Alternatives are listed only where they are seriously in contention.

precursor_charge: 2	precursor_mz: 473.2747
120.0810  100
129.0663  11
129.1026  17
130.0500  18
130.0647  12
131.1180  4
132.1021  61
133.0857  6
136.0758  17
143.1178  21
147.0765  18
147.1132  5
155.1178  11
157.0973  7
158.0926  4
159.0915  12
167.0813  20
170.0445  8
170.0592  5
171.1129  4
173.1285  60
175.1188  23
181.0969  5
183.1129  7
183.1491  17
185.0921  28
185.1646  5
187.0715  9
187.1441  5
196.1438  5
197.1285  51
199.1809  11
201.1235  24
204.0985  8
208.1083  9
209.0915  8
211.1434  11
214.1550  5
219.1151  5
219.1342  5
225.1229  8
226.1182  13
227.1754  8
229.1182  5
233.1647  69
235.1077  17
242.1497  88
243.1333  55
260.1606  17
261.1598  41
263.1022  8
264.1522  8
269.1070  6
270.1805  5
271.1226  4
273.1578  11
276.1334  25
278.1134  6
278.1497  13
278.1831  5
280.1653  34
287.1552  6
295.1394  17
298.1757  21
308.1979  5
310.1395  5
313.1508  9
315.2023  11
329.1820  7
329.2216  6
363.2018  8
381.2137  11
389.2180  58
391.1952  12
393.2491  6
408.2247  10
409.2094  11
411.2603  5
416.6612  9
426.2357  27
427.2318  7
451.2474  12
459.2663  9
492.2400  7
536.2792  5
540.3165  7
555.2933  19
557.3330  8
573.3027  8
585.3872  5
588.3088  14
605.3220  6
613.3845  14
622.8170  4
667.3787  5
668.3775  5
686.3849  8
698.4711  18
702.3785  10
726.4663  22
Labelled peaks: imm F at 120.0810 | y2-H2O at 242.1497 | a2 at 233.1647 | y1 at 132.1021 | b3 at 389.2180 | y2-NH3 at 243.1333 | b2 at 261.1598 | internal-PSI-H2O at 280.1653 | internal-QPSI at 426.2357 | internal-PSI at 298.1757 | b5-H2O at 555.2933 | internal-QPS-H2O at 295.1394 | y2 at 260.1606 | internal-QPS at 313.1508 | b5 at 573.3027 | y5 at 557.3330 | b6 at 686.3849 | internal-SIQ at 329.1820 | b6-H2O at 668.3775 | y6-H2O at 667.3787
Ranked matches:
#1 LFQPSIQL	98%
Precursor mass error: +1.8 ppm
Backbone bonds with an ion: 5 of 7
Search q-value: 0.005
Protein match: Glutathione hydrolase 1 proenzyme (Ggt1, Q60928)
Species: Mus musculus
Neutral mass: 944.535 Da
Termini: one end was not made by the enzyme
Residues the ladder does not order: L1-F2, P4-S5

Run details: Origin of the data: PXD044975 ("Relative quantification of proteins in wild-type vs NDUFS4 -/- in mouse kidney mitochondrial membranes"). The sample was taken from Mus musculus. Sample conditions: material: kidney mitochondrial membranes; genotype: wild type; health: healthy; time: age 4-5 weeks. enzyme=trypsin. The instrument was Q Exactive HF, and the fragmentation method was HCD.